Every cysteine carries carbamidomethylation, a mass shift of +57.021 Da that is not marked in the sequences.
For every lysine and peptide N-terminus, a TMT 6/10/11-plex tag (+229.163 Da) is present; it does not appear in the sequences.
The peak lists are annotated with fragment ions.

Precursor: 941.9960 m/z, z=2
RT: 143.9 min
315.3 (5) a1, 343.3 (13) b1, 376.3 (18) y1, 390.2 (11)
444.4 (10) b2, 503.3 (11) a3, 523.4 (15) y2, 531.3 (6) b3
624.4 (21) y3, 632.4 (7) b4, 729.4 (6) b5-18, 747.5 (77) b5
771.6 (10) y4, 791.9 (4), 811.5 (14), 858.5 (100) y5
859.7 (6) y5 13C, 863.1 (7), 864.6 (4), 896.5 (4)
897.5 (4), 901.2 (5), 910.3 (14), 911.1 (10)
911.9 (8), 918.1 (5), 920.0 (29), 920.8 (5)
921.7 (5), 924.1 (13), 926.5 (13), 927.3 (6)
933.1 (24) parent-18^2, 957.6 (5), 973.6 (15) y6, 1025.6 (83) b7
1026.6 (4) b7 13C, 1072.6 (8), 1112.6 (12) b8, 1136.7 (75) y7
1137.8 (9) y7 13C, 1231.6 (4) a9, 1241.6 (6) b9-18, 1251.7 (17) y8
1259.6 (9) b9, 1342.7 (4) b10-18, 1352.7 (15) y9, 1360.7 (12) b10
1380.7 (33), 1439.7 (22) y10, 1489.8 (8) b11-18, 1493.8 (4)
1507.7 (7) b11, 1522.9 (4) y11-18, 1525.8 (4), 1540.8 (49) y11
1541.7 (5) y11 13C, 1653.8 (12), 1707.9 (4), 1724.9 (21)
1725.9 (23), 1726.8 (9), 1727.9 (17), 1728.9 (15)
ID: ITSTDYDSFTFK
Reliability: 99%
Mods: only the fixed ones | Elemental formula: C81[13C]8H133N15[15N]2O27 | Theoretical neutral mass: 1881.9766 Da | Precursor error: +0.5 ppm | Matched intensity: 68% | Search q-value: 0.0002 | From protein: PR domain zinc finger protein 10 (PRDM10, Q9NQV6)

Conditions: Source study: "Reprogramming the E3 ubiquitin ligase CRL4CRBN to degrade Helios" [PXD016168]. organism=Homo sapiens. Sample conditions: run type: fraction series; strain: Jurkat; material: cells; health: T-cell acute lymphoblastic leukemia cell line; time: 4 hours; tmt channels: vehicle (DMSO) x3, ALV1 1 µM, ALV2 1 µM; fraction: 15. Digestion: trypsin. Fragmentation by CID; spectra measured on Orbitrap Fusion Lumos. The fragment scans are low resolution (about ±0.5 m/z).